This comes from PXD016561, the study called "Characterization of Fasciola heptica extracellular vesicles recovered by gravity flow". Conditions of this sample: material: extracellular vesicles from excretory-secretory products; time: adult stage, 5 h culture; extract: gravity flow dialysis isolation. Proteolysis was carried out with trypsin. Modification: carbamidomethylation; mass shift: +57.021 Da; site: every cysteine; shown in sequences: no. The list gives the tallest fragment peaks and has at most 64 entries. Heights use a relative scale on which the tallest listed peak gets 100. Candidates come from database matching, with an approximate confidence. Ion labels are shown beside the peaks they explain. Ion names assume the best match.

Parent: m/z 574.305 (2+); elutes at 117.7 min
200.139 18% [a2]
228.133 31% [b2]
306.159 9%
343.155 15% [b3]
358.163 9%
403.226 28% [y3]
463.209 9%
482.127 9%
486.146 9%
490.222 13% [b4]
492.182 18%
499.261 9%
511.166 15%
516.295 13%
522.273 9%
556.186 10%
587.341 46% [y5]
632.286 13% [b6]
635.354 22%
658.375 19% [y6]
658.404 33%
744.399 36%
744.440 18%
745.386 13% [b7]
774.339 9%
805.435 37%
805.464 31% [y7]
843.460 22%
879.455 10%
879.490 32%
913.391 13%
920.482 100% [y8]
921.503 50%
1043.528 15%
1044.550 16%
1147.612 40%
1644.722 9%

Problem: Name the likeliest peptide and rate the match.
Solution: NLDFAALLDR, probable, 90%

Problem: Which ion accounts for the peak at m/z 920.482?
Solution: m/z 920.482, ion y8, the last 8 residues (DFAALLDR), charge 1+.

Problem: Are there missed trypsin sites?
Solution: Zero missed sites.